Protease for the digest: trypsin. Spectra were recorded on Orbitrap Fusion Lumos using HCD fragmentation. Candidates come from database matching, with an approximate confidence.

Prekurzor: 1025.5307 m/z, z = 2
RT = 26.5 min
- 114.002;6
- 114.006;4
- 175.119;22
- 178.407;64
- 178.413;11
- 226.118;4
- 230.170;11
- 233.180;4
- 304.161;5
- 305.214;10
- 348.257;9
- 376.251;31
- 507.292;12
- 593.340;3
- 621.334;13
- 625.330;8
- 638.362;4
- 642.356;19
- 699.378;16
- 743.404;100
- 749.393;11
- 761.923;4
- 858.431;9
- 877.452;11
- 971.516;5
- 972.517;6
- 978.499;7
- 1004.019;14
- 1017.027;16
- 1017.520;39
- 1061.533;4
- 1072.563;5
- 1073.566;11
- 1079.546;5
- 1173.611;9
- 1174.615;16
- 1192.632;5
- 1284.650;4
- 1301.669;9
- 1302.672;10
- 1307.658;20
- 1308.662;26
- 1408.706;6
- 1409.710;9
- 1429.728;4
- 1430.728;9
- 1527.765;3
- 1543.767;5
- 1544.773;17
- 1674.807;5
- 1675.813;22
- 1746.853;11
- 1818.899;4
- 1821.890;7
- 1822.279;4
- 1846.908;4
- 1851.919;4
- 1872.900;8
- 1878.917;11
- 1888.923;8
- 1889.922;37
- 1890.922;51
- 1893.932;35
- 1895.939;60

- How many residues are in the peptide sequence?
  The peptide has 15 residues.

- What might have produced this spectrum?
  {"(+304.21)-AMNQQTTLDTPQLER": "secure"}

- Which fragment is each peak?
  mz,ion
175.12,y1+
304.16,y2+
642.36,y5+
743.40,y6+
858.43,y7+
971.52,y8+
1072.56,y9+
1173.61,y10+
1301.67,y11+
1429.73,y12+
1543.77,y13+
1674.81,y14+
376.25,b1+
507.29,b2+
621.33,b3+
749.39,b4+
877.45,b5+
978.50,b6+
1079.55,b7+
1192.63,b8+
1307.66,b9+
1408.71,b10+
625.33,y5-NH3+
1284.65,y11-NH3+
1061.53,b7-H2O+
1174.62,b8-H2O+
348.26,a1+
593.34,a3+
1017.03,precursor-NH3++
226.12,int PQ
305.21,whole tag
972.52,y8+ isotope
1302.67,y11+ isotope
1308.66,b9+ isotope
1409.71,b10+ isotope

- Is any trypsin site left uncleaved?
  No, none.